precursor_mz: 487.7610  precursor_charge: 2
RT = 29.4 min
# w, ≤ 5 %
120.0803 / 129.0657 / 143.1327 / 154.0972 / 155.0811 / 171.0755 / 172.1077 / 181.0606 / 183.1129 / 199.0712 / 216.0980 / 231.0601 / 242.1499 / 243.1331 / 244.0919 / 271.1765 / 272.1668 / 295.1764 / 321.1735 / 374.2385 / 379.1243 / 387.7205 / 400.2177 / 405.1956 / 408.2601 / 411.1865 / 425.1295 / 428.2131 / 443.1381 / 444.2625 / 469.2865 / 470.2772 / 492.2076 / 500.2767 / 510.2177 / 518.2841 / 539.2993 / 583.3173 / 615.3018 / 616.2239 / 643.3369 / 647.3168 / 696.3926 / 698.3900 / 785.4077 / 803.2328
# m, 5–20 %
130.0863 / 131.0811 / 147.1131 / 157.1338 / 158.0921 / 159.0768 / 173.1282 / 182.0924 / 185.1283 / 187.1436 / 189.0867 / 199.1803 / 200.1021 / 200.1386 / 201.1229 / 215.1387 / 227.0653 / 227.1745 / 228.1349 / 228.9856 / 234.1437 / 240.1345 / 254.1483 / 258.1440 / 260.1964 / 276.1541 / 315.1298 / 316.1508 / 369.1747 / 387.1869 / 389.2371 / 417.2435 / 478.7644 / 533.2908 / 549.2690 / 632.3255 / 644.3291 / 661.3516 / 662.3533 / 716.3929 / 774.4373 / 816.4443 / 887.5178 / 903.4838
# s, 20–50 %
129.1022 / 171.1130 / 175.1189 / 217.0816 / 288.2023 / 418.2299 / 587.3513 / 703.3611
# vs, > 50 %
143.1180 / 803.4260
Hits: {"ASLANELEK": "very strong, 99%"}
Chemical formula: C41H71N11O16
Precursor mass error: -0.6 ppm
Share of listed intensity explained: 23%
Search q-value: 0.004
Peptide ends: one end was not made by the enzyme
Order not fixed by the main ion series: none
Assignments: 129.10 -> y1-H2O, 130.09 -> y1-NH3, 131.08 -> a2, 147.11 -> y1, 159.08 -> b2, 254.15 -> b3-H2O, 258.14 -> y2-H2O, 276.15 -> y2, 315.13 -> internal-ANE, 389.24 -> y3, 400.22 -> y7-NH3^2+, 428.21 -> internal-LANE, 478.76 -> p-H2O^2+, 500.28 -> y4-H2O, 518.28 -> y4, 615.30 -> y5-NH3, 632.33 -> y5, 703.36 -> y6, 816.44 -> y7, 903.48 -> y8

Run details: Conditions of this sample: organism: Metallosphaera javensis; material: whole cells; treatment: none (host monoculture). The digesting enzyme was trypsin. The mass spectrometer used was Orbitrap Exploris 480, with HCD as the fragmentation method.